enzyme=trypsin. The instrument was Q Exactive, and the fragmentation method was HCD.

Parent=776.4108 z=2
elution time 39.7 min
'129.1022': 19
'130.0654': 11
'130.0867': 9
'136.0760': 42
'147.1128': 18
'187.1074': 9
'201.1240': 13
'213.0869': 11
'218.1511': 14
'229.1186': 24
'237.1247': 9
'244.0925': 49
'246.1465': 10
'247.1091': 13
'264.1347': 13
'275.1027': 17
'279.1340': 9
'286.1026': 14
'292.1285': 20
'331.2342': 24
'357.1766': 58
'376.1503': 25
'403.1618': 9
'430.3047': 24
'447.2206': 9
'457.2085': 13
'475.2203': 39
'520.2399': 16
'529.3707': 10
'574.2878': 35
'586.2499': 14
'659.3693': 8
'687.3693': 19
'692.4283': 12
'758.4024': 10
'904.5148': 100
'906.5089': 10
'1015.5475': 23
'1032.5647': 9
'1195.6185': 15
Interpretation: IDQYQPDYVVLAK
Certainty: very high, 99%
PTMs: none; Elemental formula: C72H110N16O22; Mass error: +5.8 ppm; Cleavages seen: 10 of 12; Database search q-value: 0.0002
Explained peaks:
129.10  y(1)-H2O+
130.09  y(1)-NH3+
136.08  immonium Y
147.11  y(1)+
201.12  a(2)+
213.09  internal PD
218.15  y(2)+
229.12  b(2)+
244.09  internal DQ
264.13  internal QY-CO
292.13  internal QY
331.23  y(3)+
357.18  b(3)+
376.15  internal PDY
430.30  y(4)+
475.22  internal PDYV
520.24  b(4)+
529.37  y(5)+
574.29  internal PDYVV
687.37  internal PDYVVL
692.43  y(6)+
904.51  y(8)+
1015.55  y(9)-NH3+
1032.56  y(9)+